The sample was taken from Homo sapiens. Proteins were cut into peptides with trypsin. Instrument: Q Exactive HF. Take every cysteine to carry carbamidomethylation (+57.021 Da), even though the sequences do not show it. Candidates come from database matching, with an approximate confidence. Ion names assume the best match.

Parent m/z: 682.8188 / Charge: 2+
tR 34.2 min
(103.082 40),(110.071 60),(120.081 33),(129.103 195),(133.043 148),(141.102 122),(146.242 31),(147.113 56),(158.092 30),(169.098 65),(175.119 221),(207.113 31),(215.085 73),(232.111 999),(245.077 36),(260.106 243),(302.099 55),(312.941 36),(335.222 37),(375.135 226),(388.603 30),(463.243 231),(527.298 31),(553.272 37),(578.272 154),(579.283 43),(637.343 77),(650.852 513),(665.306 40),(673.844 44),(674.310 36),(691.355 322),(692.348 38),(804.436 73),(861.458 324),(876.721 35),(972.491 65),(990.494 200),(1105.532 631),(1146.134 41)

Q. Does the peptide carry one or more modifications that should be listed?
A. None to report.

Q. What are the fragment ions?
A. 175.119: y1, 463.243: y3, 578.272: y4, 691.355: y5, 804.436: y6, 861.458: y7, 990.494: y8, 1105.532: y9, 553.272: y9^2, 260.106: b2, 375.135: b3, 158.092: y1-NH3, 972.491: y8-H2O, 133.043: a1, 232.111: a2, 674.310: precursor-NH3^2, 245.077: internal DE, 302.099: internal DEG

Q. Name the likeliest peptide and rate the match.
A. CVDEGLLDCKR, 99%

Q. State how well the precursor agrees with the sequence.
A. Since the calculated m/z is 682.8185, the error works out to +0.5 ppm.